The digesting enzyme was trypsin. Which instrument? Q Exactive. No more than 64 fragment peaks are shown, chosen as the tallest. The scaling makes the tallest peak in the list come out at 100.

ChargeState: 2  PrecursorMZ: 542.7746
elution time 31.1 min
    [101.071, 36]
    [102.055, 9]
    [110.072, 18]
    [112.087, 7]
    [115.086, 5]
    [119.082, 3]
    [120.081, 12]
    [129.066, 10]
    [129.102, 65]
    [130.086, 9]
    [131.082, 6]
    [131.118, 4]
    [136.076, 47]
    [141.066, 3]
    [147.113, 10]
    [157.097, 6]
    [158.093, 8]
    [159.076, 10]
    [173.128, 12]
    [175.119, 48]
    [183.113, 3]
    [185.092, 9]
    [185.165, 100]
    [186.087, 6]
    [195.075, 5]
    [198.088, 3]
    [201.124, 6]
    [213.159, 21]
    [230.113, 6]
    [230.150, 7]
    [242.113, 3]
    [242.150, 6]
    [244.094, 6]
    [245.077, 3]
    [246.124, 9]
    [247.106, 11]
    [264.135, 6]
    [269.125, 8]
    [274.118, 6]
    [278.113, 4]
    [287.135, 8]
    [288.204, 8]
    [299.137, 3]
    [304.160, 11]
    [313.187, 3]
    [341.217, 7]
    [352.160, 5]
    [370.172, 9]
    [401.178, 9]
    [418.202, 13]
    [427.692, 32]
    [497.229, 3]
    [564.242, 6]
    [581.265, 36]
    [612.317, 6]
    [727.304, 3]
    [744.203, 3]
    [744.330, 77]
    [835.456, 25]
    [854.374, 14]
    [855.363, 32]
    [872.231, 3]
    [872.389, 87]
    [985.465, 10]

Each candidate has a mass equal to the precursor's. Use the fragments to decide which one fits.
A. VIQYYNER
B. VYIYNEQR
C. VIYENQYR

A fits best.

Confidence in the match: 0.99
Identified fragments: 175.119: y1, 304.160: y2, 418.202: y3, 581.265: y4, 744.330: y5, 872.389: y6, 985.465: y7, 213.159: b2, 341.217: b3, 158.093: y1-NH3, 287.135: y2-NH3, 401.178: y3-NH3, 564.242: y4-NH3, 727.304: y5-NH3, 854.374: y6-H2O, 855.363: y6-NH3, 427.692: y6-H2O²⁺, 185.165: a2, 242.150: int. IQ, 244.094: int. NE, 278.113: int. YN, 101.071: imm Q, 102.055: imm E, 112.087: imm R-NH3, 136.076: imm Y